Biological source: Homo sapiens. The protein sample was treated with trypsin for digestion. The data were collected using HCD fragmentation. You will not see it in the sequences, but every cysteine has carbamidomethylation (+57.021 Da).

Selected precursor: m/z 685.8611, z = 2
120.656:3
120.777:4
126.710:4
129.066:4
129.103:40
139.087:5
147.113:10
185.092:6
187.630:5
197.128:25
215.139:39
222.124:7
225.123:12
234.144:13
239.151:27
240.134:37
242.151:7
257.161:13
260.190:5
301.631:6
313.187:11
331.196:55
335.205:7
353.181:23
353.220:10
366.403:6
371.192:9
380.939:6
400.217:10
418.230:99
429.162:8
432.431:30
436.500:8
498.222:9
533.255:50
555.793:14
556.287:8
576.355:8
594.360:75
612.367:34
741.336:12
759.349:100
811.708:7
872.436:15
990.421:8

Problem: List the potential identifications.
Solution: EIQKLPEN(deam)SPSK
Assignment confidence: 0.99

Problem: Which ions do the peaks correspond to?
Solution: 129.103 y_1-H2O, 147.113 y_1, 185.092 int(SP), 215.139 a_2, 225.123 b_2-H2O, 234.144 y_2, 242.151 int(IQ), 257.161 int(QK), 313.187 y_3-H2O, 331.196 y_3, 353.181 b_3-H2O, 371.192 b_3, 400.217 y_4-H2O, 418.230 y_4, 429.162 int(PEN(deam)S), 533.255 y_5, 555.793 y_10-H2O(2+), 556.287 y_10-NH3(2+), 594.360 b_5-H2O, 612.367 b_5, 741.336 y_7-H2O, 759.349 y_7, 872.436 y_8

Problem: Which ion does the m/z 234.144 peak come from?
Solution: m/z 234.144: y_2, the last 2 residues (SK), charge 1+.